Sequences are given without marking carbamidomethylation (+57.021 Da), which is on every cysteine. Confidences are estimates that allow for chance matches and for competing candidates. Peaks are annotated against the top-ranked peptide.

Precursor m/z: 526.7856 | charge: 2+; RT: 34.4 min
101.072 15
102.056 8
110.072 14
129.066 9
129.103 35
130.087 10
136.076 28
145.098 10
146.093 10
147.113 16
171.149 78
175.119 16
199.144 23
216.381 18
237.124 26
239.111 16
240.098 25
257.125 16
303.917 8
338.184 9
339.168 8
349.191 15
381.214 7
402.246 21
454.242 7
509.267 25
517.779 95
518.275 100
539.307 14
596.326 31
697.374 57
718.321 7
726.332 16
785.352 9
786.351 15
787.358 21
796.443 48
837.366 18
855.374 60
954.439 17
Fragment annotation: {"y1": 175.119, "y4": 402.246, "y5": 539.307, "y6": 596.326, "y7": 697.374, "y7²⁺": 349.191, "y8": 796.443, "b2": 257.125, "y9-NH3²⁺": 454.242, "b2-H2O": 239.111, "b2-NH3": 240.098, "b3-H2O": 338.184, "b3-NH3": 339.168, "a1": 101.072, "parent-H2O²⁺": 517.779, "parent-NH3²⁺": 518.275, "immonium H": 110.072}
First choice: QQVTGHGGLR [almost certain, 99%]
Matched intensity: 52%
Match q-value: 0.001
Protein: NADH dehydrogenase [ubiquinone] 1 alpha subcomplex subunit 12 (Ndufa12, Q7TMF3)
Specificity: one end was not made by the enzyme
Residues whose order the peaks leave open: G7-L9

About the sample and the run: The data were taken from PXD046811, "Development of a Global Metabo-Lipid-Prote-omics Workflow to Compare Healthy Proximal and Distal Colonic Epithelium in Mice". In terms of species, the sample is from Mus musculus. Sample conditions: genotype: wild type; health: healthy. The digest was prepared with trypsin. Peptides were fragmented with HCD and the spectra were recorded on Q Exactive HF-X.